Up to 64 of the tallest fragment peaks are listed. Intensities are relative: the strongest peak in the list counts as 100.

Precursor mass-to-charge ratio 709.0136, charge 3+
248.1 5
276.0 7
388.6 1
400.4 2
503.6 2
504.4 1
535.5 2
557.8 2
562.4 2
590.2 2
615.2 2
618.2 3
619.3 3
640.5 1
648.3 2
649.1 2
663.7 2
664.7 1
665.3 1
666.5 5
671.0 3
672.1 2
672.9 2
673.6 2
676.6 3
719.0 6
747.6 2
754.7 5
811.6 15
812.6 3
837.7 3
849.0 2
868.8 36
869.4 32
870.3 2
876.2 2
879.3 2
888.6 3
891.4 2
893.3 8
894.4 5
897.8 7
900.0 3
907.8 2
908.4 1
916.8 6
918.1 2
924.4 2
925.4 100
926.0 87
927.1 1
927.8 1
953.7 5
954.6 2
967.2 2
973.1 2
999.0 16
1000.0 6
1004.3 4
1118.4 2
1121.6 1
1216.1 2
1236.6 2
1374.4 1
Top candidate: (cam)-AFLDNAAEDLEKTM(ox)ENLK
Match probability: 80%
Assigned peaks:
y(10) 1236.6
y(12)^2 719.0
y(13)^2 754.7
y(14)^2 811.6
y(15)^2 868.8
y(16)^2 925.4
y(17)^2 999.0
y(17)^3 666.5
b(2) 276.0
b(5) 618.2
b(9) 1004.3
a(2) 248.1
a(5) 590.2

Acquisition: The biological source of the sample is Mus musculus. Conditions of this sample: material: heart ventricle lysate. Protein digestion was performed with trypsin. The peptide ions were fragmented by CID; the mass spectrometer was LTQ Orbitrap Discovery. Fragment masses are of low resolution, good to about 0.5 m/z.